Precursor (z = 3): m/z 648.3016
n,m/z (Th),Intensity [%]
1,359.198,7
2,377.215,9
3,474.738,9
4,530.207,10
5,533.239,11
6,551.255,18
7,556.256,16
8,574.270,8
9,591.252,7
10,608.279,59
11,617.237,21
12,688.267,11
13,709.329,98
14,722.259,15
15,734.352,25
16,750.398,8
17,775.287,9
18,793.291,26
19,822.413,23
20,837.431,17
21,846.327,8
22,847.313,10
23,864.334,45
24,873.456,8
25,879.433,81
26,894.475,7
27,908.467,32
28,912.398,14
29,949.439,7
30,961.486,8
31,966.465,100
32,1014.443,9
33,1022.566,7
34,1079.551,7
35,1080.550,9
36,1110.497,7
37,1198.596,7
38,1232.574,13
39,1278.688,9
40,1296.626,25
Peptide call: TC[Propionamide]QGSC[Propionamide]AALSGLTGC[Propionamide]TTR, probability 99%
Modifications: propionamide on C2, propionamide on C6 and propionamide on C15
Theoretical neutral mass: 1941.8707 Da
Error: +6.3 ppm
Share of listed intensity explained: 66%
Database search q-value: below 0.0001
Protein match: IgGFc-binding protein (FCGBP, Q9Y6R7)
Measured neutral mass: 1941.883 Da
Order not shown by the fragments: T1-C6, T16-R18
Explained peaks: [(377.215, "y3"), (530.207, "b5-H2O"), (551.255, "y4"), (591.252, "y5-NH3"), (608.279, "y5"), (709.329, "y6"), (722.259, "b6"), (775.287, "b7-H2O"), (793.291, "b7"), (822.413, "y7"), (846.327, "b8-H2O"), (847.313, "b8-NH3"), (864.334, "b8"), (879.433, "y8"), (949.439, "y9-NH3"), (966.465, "y9"), (1079.551, "y10"), (1080.550, "y10+i")]

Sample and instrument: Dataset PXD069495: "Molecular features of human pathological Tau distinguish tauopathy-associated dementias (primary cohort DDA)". The sample analysed here came from Homo sapiens. Recorded for this sample: material: cerebral cortex; clinical group: Alzheimer disease; extract: sarkosyl-insoluble fraction. Peptides were produced with trypsin as the protease. Data were collected on timsTOF Pro.